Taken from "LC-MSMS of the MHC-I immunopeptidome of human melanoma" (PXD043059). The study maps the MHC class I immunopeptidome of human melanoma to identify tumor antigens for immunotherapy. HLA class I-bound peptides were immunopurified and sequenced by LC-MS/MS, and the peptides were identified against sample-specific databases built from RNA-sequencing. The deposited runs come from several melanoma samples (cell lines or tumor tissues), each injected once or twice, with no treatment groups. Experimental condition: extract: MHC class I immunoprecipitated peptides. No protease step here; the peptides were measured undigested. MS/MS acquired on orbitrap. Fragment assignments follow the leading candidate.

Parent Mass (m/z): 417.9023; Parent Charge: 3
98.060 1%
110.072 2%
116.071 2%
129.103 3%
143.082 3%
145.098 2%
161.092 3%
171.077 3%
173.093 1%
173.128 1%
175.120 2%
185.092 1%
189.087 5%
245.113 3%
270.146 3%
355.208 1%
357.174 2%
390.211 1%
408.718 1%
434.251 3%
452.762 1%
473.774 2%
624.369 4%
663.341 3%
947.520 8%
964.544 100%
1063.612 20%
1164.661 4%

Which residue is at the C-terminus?
The residue is arginine (R).

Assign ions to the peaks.
175.120 y1 +R; 624.369 y5; 434.251 y7++ +KD; 964.544 y8 +P; 1063.612 y9 +V; 355.208 y9+++; 1164.661 y10 +T; 189.087 b2 +ST; 947.520 y8-NH3; 473.774 y8-H2O++; 171.077 b2-H2O; 270.146 b3-H2O; 161.092 a2; 110.072 immonium H

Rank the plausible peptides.
STVPKDRVHGR
Match confidence: 99%
Close rivals: nothing close